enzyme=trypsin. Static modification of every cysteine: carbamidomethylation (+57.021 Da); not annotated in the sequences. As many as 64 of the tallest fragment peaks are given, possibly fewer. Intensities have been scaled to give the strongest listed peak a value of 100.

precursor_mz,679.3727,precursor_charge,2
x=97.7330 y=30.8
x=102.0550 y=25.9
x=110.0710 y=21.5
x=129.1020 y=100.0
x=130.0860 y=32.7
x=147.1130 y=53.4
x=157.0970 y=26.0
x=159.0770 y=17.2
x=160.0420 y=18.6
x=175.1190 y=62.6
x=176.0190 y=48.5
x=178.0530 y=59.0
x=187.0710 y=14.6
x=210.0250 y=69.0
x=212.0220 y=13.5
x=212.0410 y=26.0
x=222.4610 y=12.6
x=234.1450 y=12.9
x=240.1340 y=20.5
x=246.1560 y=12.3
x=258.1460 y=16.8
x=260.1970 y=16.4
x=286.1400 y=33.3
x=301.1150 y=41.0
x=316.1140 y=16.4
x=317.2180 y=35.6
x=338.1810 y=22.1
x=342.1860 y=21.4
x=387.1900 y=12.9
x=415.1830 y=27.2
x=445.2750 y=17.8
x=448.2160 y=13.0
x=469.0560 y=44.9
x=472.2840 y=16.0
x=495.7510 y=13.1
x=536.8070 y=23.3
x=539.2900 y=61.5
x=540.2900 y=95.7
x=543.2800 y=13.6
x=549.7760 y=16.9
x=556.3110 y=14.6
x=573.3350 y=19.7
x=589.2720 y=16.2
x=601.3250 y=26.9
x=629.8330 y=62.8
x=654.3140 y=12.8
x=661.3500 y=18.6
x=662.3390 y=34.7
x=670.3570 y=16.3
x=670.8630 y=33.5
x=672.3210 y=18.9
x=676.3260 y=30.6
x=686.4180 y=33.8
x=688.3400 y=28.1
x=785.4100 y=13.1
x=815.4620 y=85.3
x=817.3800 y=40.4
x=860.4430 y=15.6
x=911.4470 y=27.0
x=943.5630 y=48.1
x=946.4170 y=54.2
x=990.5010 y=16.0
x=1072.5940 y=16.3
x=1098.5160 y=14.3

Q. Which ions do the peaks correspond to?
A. [(147.11, "y(1) +K"), (260.20, "y(2) +L"), (317.22, "y(3) +G"), (445.28, "y(4) +Q"), (573.34, "y(5) +Q"), (686.42, "y(6) +I"), (815.46, "y(7) +E"), (943.56, "y(8) +K"), (472.28, "y(8)^2"), (1072.59, "y(9) +E"), (536.81, "y(9)^2"), (601.33, "y(10)^2 +E"), (629.83, "y(11)^2 +G"), (157.10, "b(2) +VG"), (286.14, "b(3) +E"), (415.18, "b(4) +E"), (543.28, "b(5) +K"), (672.32, "b(6) +E"), (785.41, "b(7) +I"), (549.78, "b(10)^2 +QQG"), (130.09, "y(1)-NH3"), (556.31, "y(5)-NH3"), (654.31, "b(6)-H2O"), (129.10, "a(2)"), (258.15, "a(3)"), (387.19, "a(4)"), (670.36, "p-H2O^2"), (670.86, "p-NH3^2"), (159.08, "int GE-CO"), (187.07, "int GE"), (316.11, "int GEE"), (102.06, "imm E")]

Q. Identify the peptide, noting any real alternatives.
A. VGEEKEIQQGLK (confidence 0.99)